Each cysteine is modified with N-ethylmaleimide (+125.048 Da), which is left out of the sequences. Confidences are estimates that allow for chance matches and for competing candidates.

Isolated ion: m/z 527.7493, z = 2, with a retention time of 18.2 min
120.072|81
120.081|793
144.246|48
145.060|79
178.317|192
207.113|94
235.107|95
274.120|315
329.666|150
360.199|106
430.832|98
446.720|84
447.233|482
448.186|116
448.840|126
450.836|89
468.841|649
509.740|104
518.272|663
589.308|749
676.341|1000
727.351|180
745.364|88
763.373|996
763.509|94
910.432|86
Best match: GSFSSAASQGR (99%)
Chemical formula: C42H67N15O17; Explained intensity: 78%; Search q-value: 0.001; Measured neutral mass: 1053.484 Da; Peptide ends: one end was not made by the enzyme
Ion assignments: 360.199 [y3] | 447.233 [y4] | 518.272 [y5] | 589.308 [y6] | 676.341 [y7] | 763.373 [y8] | 910.432 [y9] | 145.060 [b2] | 329.666 [y7-H2O^2] | 745.364 [y8-H2O] | 446.720 [y9-H2O^2] | 274.120 [b3-H2O] | 448.186 [b5-H2O] | 207.113 [internal SF-CO] | 235.107 [internal SF] | 120.081 [imm(F)]

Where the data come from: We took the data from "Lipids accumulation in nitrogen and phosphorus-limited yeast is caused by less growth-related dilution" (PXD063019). Species in the dataset: Yarrowia lipolytica and Rhodotorula toruloides. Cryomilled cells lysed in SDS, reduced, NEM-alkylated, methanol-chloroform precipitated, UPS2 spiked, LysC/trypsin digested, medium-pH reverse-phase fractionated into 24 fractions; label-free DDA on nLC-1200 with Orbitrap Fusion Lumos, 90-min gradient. Experimental condition: strain: IFO0880; material: cells; method: label-free data-dependent acquisition, Orbitrap Fusion Lumos. Digestion protease: trypsin. Frag. method: HCD.